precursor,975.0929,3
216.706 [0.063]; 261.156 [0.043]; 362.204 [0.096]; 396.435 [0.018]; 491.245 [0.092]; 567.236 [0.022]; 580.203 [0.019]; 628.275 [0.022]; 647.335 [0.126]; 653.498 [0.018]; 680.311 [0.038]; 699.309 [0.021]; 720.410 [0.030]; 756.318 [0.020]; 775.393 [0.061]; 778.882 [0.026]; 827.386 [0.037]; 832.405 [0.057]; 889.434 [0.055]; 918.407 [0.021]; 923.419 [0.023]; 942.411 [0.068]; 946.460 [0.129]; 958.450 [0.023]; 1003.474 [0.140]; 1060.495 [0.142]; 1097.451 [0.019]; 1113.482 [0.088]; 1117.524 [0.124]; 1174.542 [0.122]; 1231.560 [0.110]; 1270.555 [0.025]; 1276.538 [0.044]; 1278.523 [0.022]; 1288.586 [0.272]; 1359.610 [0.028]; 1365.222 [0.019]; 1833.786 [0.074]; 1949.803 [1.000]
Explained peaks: y3 = 261.156, y4 = 362.204, y5 = 491.245, y7 = 647.335, y9 = 775.393, y10 = 832.405, y11 = 889.434, y12 = 946.460, y13 = 1003.474, y14 = 1060.495, y15 = 1117.524, y16 = 1174.542, y17 = 1231.560, y18 = 1288.586, y19 = 1359.610, b4 = 567.236, b5 = 680.311, b6 = 827.386, b7 = 942.411, b9 = 1113.482, b10 = 1276.538
Interpretation: WQHDLFDNGYSSNAGGGGGGGGGGAGVETGGK (confidence 99%)
Formula: C122H175N39O46 | Matched intensity: 56% | Backbone bonds with an ion: 21 of 31 | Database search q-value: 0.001 | Protein match: THO complex subunit 4 (alyref, A7MBY2) | Location: 95-126 | Observed mass: 2922.257 Da | Stretches of unproven order: W1-D4, N8-G9, S11-N13, G24-A25, G26-V27, G30-K32

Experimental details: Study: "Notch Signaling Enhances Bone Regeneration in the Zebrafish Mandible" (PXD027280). Biological source: Danio rerio. Conditions of this sample: material: regenerating mandible tissue. Proteins were proteolysed with trypsin. Measurements were performed with Q Exactive HF as the instrument. Processing: isotope clusters collapsed and converted to charge 1; other peaks left as measured.